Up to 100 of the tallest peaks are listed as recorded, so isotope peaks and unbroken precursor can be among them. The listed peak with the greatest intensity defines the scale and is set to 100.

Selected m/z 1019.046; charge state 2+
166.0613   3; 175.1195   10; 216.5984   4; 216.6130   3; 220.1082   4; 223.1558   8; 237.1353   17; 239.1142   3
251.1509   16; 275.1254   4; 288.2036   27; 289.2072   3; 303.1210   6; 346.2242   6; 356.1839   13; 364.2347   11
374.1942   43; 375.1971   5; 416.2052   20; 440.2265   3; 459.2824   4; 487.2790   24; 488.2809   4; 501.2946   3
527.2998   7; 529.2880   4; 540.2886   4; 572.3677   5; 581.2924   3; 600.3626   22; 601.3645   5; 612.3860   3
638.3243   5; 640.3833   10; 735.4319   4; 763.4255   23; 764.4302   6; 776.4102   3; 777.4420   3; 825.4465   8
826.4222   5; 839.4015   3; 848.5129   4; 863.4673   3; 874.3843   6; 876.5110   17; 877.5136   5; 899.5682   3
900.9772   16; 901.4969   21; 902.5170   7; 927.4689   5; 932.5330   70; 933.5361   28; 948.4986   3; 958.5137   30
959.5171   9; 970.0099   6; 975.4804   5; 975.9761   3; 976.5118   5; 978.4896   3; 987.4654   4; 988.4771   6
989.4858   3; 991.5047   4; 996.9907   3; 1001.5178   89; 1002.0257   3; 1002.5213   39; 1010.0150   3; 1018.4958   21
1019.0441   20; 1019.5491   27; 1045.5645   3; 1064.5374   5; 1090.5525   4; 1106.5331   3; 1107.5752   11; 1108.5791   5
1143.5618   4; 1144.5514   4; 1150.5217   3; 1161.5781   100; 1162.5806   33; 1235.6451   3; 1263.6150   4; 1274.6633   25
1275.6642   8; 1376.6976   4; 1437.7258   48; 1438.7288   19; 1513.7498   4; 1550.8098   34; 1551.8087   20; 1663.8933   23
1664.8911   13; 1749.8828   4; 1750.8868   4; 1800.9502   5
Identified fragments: 175.12 y1 +R, 288.20 y2 +L, 540.29 y4 +HD, 826.42 y7 +SQA, 927.47 y8 +T, 1161.58 y10 +PH, 581.29 y10^2+, 1274.66 y11 +L, 1437.73 y12 +Y, 1550.81 y13 +I, 1663.89 y14 +L, 1800.95 y15 +H, 900.98 y15^2+, 237.14 b2 +VH, 374.19 b3 +H, 487.28 b4 +L, 600.36 b5 +I, 763.43 b6 +Y, 876.51 b7 +L, 1749.88 b15, 1143.56 y10-H2O, 356.18 b3-H2O, 459.28 a4, 572.37 a5, 735.43 a6, 848.51 a7, 1019.04 p^2+, 223.16 internal HL-CO, 239.11 internal HT, 251.15 internal HL, 275.13 internal HH, 364.23 internal HLI, 501.29 internal HHLI, 527.30 internal HLIY, 289.21 y2 isotope, 375.20 b3 isotope, 488.28 b4 isotope, 601.36 b5 isotope, 764.43 b6 isotope, 877.51 b7 isotope, 1019.55 p^2+ isotope, 1162.58 y10 isotope, 1275.66 y11 isotope, 1438.73 y12 isotope, 1551.81 y13 isotope, 1664.89 y14 isotope, 1750.89 b15 isotope
Proposed peptides:
* VHHLIYLPHTSQAHDLR - high
Mods: none
Formula: C92H141N29O24
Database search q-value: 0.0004
Neutral mass: 2036.077 Da
Order taken from the database: V1-H2, P8-H9, S11-A13, H14-D15

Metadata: organism=Methanococcus maripaludis. The study asks which genes and proteins of the methanogenic archaeon Methanococcus maripaludis respond to selenium supply. Five replicate cultures grown with selenite (culture 0) were serially passaged eight times in selenium-free medium (cultures 1 to 8), and the proteome and transcriptome of selenium-adequate and selenium-depleted cells were compared. Selenium sources and putative transporter mutants were further tested with a reporter strain. Cell pellets lysed in urea/thiourea, reduced with DTT, alkylated with iodoacetamide, trypsin digested, ZipTip C18 desalted; nanoLC on Acclaim PepMap C18 with label-free DDA on a Q Exactive HF via NanoMate. Recorded for this sample: strain: JJ (DSM 2067); genome: CP026606; material: cells; medium: McSe medium. Digested with trypsin. Frag. method: HCD.